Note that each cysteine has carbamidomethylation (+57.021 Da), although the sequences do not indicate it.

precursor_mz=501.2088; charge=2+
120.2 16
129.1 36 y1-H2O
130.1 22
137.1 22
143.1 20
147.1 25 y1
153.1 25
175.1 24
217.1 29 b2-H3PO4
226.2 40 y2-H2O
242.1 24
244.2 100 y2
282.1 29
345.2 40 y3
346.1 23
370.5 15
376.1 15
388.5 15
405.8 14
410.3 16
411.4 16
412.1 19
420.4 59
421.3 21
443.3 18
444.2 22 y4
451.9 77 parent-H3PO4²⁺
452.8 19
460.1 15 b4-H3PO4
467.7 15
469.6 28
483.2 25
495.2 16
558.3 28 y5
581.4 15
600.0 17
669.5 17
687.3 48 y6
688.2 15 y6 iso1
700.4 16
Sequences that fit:
#1 S[Phospho]M[Oxidation]ENVTPK [secure]
PTMs: phosphorylation on S1 and oxidation on M2 | Formula: C37H65N10O18PS | Protein's organism: Saccharomyces cerevisiae | Neutral mass: 1000.403 Da

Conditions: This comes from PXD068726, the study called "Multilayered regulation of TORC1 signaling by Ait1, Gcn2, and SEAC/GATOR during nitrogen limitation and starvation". Sample: Saccharomyces cerevisiae. The peptides come from proteins digested with trypsin. Source instrument: Orbitrap Fusion Lumos. Expect fragment mass errors of up to 0.5 m/z.